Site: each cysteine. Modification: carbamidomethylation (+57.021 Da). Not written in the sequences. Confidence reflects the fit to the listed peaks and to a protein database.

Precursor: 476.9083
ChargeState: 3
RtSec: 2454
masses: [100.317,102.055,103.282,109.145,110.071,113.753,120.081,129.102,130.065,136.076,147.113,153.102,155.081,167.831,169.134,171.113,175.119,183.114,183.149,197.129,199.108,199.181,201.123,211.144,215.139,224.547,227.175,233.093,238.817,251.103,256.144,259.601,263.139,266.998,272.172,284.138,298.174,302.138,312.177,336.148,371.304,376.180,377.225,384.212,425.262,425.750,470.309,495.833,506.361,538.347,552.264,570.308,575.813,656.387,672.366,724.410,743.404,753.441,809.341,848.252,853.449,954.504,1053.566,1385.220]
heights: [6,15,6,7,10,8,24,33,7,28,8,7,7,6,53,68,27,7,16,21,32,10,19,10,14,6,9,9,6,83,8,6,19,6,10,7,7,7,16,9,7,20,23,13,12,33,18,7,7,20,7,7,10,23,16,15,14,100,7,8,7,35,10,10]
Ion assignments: immonium E (102.055) | immonium H (110.071) | immonium Y (136.076) | y1 (175.119) | a2 (251.103) | int(PVT) (298.174) | y2 (312.177) | y10+++ (384.212) | y3 (425.262) | y4 (538.347) | y10++ (575.813) | y6 (724.410) | y7 (853.449) | y8 (954.504) | y9 (1053.566)
Ranking:
* DYPVTEADILHR: 0.99
Error: -1.0 ppm
Share of listed intensity explained: 28%
Cleavages seen: 9 of 11
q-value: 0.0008
From protein: Probable acyl-CoA dehydrogenase FadE4 (fadE4, P96414)
Residues: 222-233

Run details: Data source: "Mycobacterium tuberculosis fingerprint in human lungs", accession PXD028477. The study's record names Homo sapiens and Mycobacterium tuberculosis H37Rv. Sample details: material: exhaled breath condensate; extract: total protein, trypsin digest. Enzyme: trypsin. The data come from Q Exactive HF-X.